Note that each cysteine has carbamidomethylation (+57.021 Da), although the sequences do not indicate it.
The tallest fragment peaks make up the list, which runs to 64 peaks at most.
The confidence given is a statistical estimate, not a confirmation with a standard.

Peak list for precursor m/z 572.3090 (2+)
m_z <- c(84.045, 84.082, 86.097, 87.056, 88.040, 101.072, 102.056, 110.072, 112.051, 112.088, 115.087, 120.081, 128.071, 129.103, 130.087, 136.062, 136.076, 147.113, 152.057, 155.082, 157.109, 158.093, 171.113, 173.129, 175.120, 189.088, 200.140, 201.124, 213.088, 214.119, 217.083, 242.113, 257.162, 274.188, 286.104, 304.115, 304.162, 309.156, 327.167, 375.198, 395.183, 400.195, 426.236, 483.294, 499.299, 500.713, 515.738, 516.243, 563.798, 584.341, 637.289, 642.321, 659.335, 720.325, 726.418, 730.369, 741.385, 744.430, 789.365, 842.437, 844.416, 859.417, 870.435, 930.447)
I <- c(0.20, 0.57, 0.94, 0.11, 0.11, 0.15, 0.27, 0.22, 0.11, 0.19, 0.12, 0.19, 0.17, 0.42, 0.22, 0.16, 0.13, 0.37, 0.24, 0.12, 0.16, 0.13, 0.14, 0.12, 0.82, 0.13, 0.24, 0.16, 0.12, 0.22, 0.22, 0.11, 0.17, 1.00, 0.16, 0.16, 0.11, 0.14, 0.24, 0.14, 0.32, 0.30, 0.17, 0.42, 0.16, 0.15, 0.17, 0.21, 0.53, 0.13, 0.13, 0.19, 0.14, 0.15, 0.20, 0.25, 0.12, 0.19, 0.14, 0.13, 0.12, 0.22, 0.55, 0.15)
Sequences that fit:
* RQDLEVEVR	firm, 99%
Molecular formula: C47H82N16O17; Precursor mass error: -0.8 ppm; Bond coverage: 5 of 8; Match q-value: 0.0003; Organism: Homo sapiens; Measured neutral mass: 1142.603 Da
Labelled peaks:
y1 175.120
y2 274.188
y6 744.430
b3 400.195
b5 642.321
b6 741.385
b7 870.435
y1-H2O 157.109
y1-NH3 158.093
y2-NH3 257.162
y6-H2O 726.418
a7 842.437
precursor-NH3 2+ 563.798
imm. E-H2O 84.045
imm. L/I 86.097
imm. D 88.040
imm. Q 101.072
imm. E 102.056
imm. R-NH3 112.088

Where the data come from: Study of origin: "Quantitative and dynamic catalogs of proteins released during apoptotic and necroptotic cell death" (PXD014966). Source species: Homo sapiens. Conditions of this sample: time: 3 h; method: label-free. The proteins were cleaved with trypsin. MS2 fragmentation method: HCD.